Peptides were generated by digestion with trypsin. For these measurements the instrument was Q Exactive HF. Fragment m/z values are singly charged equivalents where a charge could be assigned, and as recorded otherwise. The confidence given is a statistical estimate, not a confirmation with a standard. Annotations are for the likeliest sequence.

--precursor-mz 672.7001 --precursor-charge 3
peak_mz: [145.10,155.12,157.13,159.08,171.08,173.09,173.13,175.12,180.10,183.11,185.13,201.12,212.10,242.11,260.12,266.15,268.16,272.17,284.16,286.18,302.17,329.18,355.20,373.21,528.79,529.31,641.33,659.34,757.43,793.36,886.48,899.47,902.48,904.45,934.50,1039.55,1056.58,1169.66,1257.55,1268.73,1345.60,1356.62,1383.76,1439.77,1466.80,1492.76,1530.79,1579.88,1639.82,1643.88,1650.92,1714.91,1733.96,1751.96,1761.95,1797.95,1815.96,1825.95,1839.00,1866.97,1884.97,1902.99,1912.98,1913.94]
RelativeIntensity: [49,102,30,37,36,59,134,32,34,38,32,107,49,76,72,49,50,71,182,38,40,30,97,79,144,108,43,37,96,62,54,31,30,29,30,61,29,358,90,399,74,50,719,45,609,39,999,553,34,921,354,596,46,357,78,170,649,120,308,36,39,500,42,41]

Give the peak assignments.
145.10 int(TA-CO); 157.13 int(AL-CO); 173.09 int(TA); 173.13 a2; 175.12 y1; 183.11 b2-H2O; 185.13 int(AL); 201.12 b2; 242.11 int(STA-H2O); 260.12 int(STA); 268.16 int(TAL-H2O); 272.17 y2; 284.16 b3-H2O; 286.18 int(TAL); 302.17 b3; 355.20 b4-H2O; 373.21 b4; 528.79 y9++; 641.33 y5-NH3; 757.43 y6; 886.48 y7; 1039.55 y9-NH3; 1056.58 y9; 1169.66 y10; 1268.73 y11; 1383.76 y12; 1466.80 y13-CH4SO; 1530.79 y13; 1579.88 y14-CH4SO; 1643.88 y14; 1650.92 y15-CH4SO; 1714.91 y15; 1751.96 y16-CH4SO; 1797.95 y16-H2O; 1815.96 y16; 1839.00 y17-CH4SO; 1902.99 y17

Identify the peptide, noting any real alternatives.
LSTALM[Oxidation]DVLGIEVETRPR
Est. probability: 0.99

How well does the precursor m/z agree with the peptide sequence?
The deviation from the calculated m/z of 672.6980 is +3.1 ppm.

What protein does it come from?
SWI/SNF complex component SNF12 homolog (At5g14170, Q9FMT4), residues 321 to 338.